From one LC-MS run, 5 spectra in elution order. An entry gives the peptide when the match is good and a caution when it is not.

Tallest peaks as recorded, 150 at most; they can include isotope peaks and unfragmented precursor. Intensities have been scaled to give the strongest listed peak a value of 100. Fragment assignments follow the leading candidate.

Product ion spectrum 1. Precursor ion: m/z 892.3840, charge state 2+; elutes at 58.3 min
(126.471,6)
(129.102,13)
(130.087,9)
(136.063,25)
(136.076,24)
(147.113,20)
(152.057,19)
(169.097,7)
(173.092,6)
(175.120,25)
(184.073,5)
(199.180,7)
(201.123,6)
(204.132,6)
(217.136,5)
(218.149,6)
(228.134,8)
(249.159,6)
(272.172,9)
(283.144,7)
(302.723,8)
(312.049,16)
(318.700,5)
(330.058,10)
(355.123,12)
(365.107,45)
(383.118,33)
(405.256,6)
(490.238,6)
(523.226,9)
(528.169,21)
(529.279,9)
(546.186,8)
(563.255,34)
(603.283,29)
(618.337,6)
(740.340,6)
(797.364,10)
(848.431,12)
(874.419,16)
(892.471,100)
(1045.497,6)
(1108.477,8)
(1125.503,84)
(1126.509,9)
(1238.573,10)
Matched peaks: no ion series assigned
Possible identities: no peptide assigned

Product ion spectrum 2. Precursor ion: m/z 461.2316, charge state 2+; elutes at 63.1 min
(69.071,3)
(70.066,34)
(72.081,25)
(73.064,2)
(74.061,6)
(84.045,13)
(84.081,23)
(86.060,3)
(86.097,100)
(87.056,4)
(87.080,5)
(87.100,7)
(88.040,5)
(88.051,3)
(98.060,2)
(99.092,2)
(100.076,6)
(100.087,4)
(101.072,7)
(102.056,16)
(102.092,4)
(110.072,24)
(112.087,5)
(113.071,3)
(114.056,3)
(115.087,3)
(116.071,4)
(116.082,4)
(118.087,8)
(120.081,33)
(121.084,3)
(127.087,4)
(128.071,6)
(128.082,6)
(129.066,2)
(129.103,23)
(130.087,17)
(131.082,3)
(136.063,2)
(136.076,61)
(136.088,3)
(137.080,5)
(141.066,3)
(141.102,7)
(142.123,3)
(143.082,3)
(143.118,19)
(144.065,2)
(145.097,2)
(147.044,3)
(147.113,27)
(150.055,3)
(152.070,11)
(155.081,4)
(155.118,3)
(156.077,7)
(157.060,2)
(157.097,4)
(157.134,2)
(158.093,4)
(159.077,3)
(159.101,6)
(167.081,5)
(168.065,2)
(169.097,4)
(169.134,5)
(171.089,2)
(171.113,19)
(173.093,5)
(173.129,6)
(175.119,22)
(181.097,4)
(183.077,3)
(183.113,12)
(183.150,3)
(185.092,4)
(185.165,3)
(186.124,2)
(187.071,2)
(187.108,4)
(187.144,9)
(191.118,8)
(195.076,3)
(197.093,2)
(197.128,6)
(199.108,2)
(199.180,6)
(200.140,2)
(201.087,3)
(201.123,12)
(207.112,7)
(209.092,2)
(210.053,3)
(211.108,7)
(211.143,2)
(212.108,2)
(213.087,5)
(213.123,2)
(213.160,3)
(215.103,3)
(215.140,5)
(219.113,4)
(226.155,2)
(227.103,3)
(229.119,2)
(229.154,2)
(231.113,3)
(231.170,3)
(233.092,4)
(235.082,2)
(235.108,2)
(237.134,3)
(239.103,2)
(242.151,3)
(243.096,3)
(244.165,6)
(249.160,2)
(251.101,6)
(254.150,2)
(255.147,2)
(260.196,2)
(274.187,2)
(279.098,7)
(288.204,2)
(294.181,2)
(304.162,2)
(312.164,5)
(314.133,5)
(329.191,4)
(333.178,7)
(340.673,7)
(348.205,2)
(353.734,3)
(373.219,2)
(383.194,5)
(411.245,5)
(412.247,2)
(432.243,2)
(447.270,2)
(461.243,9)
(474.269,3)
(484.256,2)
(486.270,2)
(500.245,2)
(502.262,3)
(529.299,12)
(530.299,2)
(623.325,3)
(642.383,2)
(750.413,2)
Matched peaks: no ion series assigned
Possible identities: not identified

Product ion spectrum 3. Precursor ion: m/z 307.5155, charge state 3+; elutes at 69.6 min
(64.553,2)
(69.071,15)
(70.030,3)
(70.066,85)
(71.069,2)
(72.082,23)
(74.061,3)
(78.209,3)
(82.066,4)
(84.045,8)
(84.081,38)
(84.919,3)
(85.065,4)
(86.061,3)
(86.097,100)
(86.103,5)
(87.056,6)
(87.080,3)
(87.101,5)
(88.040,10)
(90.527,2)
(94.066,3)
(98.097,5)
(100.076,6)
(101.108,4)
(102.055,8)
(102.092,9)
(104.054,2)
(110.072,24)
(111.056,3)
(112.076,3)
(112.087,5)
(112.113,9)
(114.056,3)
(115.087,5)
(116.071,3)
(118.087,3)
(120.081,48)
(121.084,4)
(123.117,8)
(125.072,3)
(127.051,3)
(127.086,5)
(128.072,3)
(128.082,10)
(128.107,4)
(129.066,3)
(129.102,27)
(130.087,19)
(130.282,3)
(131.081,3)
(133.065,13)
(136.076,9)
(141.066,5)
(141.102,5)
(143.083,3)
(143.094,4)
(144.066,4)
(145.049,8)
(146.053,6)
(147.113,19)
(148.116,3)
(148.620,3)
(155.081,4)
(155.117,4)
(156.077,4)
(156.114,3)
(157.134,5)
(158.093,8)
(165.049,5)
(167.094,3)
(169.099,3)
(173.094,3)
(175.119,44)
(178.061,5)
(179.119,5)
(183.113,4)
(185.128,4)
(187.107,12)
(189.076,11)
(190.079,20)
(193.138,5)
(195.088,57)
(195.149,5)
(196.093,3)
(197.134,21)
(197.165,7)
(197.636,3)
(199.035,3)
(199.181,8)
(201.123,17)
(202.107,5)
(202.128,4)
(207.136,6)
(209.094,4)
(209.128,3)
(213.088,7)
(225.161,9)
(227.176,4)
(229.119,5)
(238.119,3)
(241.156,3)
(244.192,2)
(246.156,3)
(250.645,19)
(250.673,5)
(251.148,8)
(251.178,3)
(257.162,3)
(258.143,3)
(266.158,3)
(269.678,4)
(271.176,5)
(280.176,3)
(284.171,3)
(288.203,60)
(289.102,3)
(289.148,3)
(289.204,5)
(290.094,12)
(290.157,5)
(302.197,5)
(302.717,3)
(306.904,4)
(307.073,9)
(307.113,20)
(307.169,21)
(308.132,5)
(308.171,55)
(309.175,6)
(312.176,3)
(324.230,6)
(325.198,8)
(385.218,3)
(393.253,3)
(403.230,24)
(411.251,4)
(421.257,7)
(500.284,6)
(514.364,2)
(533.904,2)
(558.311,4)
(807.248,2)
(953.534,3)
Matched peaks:
- y1, 175.12
- y2, 288.20
- y3, 403.23
- y4, 500.28
- y4++, 250.65
- b2, 195.09
- b4, 421.26
- y1-NH3, 158.09
- y2-NH3, 271.18
- y3-H2O, 385.22
- a2, 167.09
- a3, 280.18
- internal LI-CO, 199.18
- internal DL-CO, 201.12
- internal PD, 213.09
- internal LI, 227.18
- internal DL, 229.12
- internal LIP, 324.23
- imm. P, 70.07
- imm. L/I, 86.10
- imm. D, 88.04
- imm. H, 110.07
- imm. R-NH3, 112.09
- imm. P M+1, 71.07
- b2 M+1, 196.09
- internal DL-CO M+1, 202.13
- y4++ M+1, 251.15
- y2 M+1, 289.20
Possible identities:
- GHLIPDLR - 75%

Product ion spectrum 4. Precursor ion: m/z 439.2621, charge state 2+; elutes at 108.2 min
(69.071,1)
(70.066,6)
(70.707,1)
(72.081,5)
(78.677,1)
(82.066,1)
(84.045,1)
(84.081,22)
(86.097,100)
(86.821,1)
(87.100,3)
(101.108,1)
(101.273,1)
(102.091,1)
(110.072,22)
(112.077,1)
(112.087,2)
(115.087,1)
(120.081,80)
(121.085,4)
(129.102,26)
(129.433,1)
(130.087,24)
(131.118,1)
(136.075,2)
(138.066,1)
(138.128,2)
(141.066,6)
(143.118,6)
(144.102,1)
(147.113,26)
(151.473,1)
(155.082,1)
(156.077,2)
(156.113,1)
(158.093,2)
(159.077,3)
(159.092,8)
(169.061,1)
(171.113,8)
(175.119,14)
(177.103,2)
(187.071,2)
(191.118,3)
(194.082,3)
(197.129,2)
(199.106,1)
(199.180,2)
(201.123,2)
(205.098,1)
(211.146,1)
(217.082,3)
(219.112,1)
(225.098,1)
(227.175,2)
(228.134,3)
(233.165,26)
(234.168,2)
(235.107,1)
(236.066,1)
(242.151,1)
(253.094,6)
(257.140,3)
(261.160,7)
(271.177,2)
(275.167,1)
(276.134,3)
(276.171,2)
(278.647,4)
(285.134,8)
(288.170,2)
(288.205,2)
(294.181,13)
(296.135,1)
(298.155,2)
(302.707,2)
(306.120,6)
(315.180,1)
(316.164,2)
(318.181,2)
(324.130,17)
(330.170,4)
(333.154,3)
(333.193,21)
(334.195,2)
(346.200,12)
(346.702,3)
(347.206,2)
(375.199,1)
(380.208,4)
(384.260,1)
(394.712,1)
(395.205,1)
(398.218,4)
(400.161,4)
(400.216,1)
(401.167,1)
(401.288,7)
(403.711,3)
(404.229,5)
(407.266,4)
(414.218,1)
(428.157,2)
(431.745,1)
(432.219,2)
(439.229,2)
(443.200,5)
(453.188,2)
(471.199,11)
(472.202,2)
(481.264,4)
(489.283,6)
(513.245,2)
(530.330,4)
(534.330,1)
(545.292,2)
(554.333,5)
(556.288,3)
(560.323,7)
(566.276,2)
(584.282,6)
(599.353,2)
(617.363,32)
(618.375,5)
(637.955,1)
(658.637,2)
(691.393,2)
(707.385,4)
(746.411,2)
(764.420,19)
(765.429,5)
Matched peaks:
- y1, 175.12
- y2, 288.21
- y3, 401.29
- y4, 530.33
- y5, 617.36
- b2, 261.16
- y1-NH3, 158.09
- y2-NH3, 271.18
- y3-NH3, 384.26
- y5-H2O, 599.35
- a2, 233.17
- internal LL-CO, 199.18
- internal SE, 217.08
- internal LL, 227.18
- internal FS, 235.11
- imm. E-H2O, 84.05
- imm. L/I, 86.10
- imm. R-NH3, 112.09
- imm. F, 120.08
- imm. L/I M+1, 87.10
- imm. F M+1, 121.09
- a2 M+1, 234.17
Possible identities:
- LFSELLR - 90%
Backbone bonds with an ion: 5 of 6
Likely also present: LGFAGVWK, 2+, precursor 439.25. Ions: y1 147.11, b2 171.11, b3 318.18, y2 333.19, y4 489.28, y5 560.32, y6 707.39

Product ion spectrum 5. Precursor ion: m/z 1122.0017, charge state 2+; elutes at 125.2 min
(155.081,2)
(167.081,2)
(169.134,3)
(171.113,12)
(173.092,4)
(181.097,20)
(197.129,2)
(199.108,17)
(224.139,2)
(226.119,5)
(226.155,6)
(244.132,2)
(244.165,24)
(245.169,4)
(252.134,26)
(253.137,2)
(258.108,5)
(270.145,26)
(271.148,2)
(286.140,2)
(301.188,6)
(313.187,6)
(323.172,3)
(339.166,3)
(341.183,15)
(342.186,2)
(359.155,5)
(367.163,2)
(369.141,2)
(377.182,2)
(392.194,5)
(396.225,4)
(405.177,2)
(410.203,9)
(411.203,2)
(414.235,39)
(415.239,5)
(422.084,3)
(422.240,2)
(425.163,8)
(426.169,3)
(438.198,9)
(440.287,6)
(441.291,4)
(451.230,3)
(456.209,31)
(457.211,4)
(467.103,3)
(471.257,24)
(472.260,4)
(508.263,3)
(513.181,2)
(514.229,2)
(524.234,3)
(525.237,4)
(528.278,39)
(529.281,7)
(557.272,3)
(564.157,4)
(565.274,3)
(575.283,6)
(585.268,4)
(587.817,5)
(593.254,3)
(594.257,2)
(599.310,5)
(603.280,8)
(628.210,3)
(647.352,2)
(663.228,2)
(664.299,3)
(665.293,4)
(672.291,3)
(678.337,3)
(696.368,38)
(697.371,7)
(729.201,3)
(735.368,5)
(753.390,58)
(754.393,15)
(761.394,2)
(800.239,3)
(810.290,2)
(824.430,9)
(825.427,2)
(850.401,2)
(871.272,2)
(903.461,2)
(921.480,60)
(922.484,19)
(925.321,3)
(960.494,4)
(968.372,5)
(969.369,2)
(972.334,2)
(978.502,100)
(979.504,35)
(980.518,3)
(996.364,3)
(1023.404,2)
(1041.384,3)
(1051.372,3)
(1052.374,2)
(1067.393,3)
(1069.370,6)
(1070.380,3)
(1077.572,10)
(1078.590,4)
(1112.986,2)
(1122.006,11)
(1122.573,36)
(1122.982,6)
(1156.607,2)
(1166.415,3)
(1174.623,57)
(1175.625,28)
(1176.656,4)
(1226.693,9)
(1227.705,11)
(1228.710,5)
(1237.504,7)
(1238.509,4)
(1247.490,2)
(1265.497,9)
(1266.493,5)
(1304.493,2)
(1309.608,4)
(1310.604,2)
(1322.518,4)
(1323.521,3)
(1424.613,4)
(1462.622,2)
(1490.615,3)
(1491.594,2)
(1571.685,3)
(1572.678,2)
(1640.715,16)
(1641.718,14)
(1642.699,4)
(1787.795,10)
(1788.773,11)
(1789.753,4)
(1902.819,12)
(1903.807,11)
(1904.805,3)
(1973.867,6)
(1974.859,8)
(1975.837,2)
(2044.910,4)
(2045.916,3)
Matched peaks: no ion series assigned
Possible identities: not identified

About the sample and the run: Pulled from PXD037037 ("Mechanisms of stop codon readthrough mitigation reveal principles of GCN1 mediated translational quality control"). Species in the dataset: Caenorhabditis elegans and Homo sapiens. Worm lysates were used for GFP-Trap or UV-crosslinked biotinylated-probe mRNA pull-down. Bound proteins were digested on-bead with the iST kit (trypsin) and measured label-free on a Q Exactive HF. The proteins had been digested by trypsin. Data were collected with HCD fragmentation on Q Exactive HF.